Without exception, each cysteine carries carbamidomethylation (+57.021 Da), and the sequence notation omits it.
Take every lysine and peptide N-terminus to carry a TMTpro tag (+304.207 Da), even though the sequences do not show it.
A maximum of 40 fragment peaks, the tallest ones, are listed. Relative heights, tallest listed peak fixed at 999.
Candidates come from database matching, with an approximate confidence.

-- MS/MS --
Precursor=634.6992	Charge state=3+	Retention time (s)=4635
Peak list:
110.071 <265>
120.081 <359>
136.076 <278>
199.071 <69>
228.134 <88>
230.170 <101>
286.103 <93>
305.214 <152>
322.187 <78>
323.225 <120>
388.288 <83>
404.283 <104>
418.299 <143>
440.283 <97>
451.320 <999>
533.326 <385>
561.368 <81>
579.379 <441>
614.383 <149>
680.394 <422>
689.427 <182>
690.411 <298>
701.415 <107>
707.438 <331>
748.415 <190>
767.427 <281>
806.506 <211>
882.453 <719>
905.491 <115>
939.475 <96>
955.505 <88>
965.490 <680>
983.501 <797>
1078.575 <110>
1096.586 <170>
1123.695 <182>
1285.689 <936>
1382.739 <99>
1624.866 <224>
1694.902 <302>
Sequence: LDFSDTIVQQK (prob. 99%)
Mods: only the fixed ones; Mass error: +0.1 ppm; Share of listed intensity explained: 65%; Bonds covered: 10 of 10; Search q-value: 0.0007; Protein: Serine/threonine-protein kinase N2 (Pkn2, O08874); Order not shown by the fragments: none
Identified fragments: 451.320 y1, 579.379 y2, 707.438 y3, 806.506 y4, 418.299 b1, 533.326 b2, 680.394 b3, 767.427 b4, 882.453 b5, 983.501 b6, 1096.586 b7, 561.368 y2-H2O, 689.427 y3-H2O, 690.411 y3-NH3, 965.490 b6-H2O, 1078.575 b7-H2O, 955.505 a6, 228.134 internal VQ, 120.081 Imm-F, 305.214 cleaved tag

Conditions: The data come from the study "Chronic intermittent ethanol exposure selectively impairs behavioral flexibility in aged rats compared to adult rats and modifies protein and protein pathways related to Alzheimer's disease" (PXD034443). The sample was taken from Rattus norvegicus. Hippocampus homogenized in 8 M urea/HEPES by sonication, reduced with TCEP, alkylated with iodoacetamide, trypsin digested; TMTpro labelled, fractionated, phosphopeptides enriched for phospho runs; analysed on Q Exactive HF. Experimental condition: material: hippocampus; time: aged (70 weeks old at start); tmt mix: ethanol gavage and water gavage rats; fraction: 6. The proteins had been digested by trypsin. The data come from Q Exactive HF.